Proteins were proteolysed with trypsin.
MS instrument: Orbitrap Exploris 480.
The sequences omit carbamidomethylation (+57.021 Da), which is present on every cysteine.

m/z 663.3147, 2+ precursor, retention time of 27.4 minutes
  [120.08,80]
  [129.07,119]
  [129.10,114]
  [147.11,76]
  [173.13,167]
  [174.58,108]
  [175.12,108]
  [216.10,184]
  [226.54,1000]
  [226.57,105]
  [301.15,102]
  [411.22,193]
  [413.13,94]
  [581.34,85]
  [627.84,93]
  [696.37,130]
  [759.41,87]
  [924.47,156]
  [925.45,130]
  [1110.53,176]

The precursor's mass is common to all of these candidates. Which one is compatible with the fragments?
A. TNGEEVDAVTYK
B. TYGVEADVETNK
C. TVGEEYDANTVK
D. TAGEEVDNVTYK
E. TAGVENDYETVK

Selected: A, TNGEEVDAVTYK.

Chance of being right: 0.99
Identified fragments:
y1-H2O	129.10
y1	147.11
b2	216.10
y3	411.22
y5	581.34
y6	696.37
y8	924.47
y10	1110.53